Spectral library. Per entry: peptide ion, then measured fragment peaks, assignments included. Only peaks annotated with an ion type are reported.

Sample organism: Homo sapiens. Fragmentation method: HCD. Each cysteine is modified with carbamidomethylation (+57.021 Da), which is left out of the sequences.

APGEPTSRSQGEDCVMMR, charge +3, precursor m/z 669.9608
127.087 4 internal PG-CO
141.102 21 a2
155.081 28 internal PG
169.097 16 b2
171.113 2 internal PT-CO
175.119 12 y1
199.107 3 internal PT
226.118 11 b3
284.124 23 internal PGE
289.133 3 y2-NH3
327.166 4 a4
355.161 10 b4
437.198 4 y3
696.298 18 y5
778.836 9 y13²⁺
811.327 7 y6
818.355 4 y14-H2O²⁺
818.849 14 y14-NH3²⁺
827.361 100 y14²⁺
891.879 10 y15²⁺
911.387 8 y16-H2O²⁺
920.392 50 y16²⁺
968.920 3 y17²⁺
969.418 4 y17²⁺ isotope
997.384 8 y8
1212.482 4 y10
P(correct): 0.99

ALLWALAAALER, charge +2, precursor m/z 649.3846
157.134 32 a2
159.092 37 immonium W
175.119 16 y1
185.128 69 b2
230.128 5 internal WA-CO
256.165 8 internal ALA
258.123 12 internal WA
272.176 9 internal LW-CO
298.213 26 b3
300.170 15 internal LW
304.161 4 y2
327.202 3 internal ALAA
371.208 17 internal LWA
417.243 7 y3
442.245 10 internal WALA
456.299 5 a4
484.291 14 b4
488.282 16 y4
492.270 4 y9-NH3²⁺
527.336 5 a5
555.329 11 b5
559.320 31 y5
630.357 55 y6
743.440 69 y7
814.477 100 y8
1000.557 70 y9
1113.642 15 y10
P(correct): 0.99

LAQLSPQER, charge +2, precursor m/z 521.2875
157.134 16 a2
175.119 5 y1
185.129 23 b2
200.103 10 internal AQ
214.155 6 internal QL-CO
242.151 7 internal QL
265.141 14 y4²⁺
308.657 5 y5²⁺
313.188 54 b3
420.223 48 y7-H2O²⁺
426.271 11 b4
429.229 17 y7²⁺
464.746 6 y8²⁺
529.274 62 y4
616.306 100 y5
729.390 70 y6
840.429 7 y7-NH3
857.448 29 y7
928.492 10 y8
P(correct): 0.99

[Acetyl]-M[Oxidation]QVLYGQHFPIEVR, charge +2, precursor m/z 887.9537
175.119 4 y1
190.053 3 b1
228.134 4 internal QV
274.188 14 y2
318.111 7 b2
417.180 24 b3
613.367 29 y5
623.323 3 y10²⁺
679.862 3 y11²⁺
760.435 12 y6
784.924 3 y13-NH3²⁺
793.419 3 y13²⁺
855.954 100 parent-CH4SO²⁺
878.948 10 parent-H2O²⁺
897.494 9 y7
1015.468 4 b8
1082.570 20 y9
1162.541 14 b9
1245.625 17 y10
1358.725 11 y11
P(correct): 0.99

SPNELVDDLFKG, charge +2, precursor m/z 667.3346
157.097 47 a2
185.092 19 b2
204.134 55 y2
299.133 15 b3
341.144 30 internal PNE
351.203 65 y3
357.175 14 internal NEL
410.165 18 b4-H2O
428.179 61 b4
464.285 41 y4
541.261 15 b5
579.313 38 y5
694.339 72 y6
793.414 100 y7
906.487 72 y8
1035.536 18 y9
1149.578 38 y10
P(correct): 0.99

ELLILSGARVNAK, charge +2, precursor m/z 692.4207
129.103 14 y1-H2O
130.086 4 y1-NH3
147.113 10 y1
199.180 15 internal LL-CO
215.139 40 a2
225.124 8 b2-H2O
227.176 15 internal LL
243.134 70 b2
338.209 13 b3-H2O
356.219 66 b3
441.309 4 a4
451.292 8 b4-H2O
469.303 14 b4
514.816 10 y10²⁺
571.360 17 y11²⁺
683.409 13 parent-H2O²⁺
715.421 25 y7
785.429 7 y8-NH3
802.453 76 y8
898.519 9 y9-NH3
915.539 100 y9
1028.621 38 y10
1141.712 18 y11
P(correct): 0.99